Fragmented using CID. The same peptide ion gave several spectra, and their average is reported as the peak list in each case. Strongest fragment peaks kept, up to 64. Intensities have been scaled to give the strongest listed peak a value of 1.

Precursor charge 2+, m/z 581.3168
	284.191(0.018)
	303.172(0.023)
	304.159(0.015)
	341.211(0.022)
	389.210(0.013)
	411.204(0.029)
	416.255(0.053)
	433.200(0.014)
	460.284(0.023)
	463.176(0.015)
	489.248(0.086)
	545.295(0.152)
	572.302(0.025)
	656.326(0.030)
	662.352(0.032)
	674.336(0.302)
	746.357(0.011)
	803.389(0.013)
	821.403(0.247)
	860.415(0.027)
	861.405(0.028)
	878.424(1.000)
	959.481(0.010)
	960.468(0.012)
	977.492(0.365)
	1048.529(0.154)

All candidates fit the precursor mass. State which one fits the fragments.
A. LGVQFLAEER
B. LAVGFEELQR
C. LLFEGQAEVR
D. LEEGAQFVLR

Choice B (LAVGFEELQR). The number of matched b and y ions is 4 for A, 13 for B, 1 for C and 1 for D.

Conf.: 99%
Peak assignments: 284.191 b3 | 303.172 y2 | 304.159 int(VGF) | 341.211 b4 | 411.204 y6^2 | 416.255 y3 | 433.200 int(VGFE) | 463.176 int(GFEE) | 489.248 y8^2 | 545.295 y4 | 572.302 parent-18^2 | 656.326 y5-18 | 674.336 y5 | 746.357 b7 | 803.389 y6-18 | 821.403 y6 | 860.415 y7-18 | 861.405 y7-17 | 878.424 y7 | 959.481 y8-18 | 960.468 y8-17 | 977.492 y8 | 1048.529 y9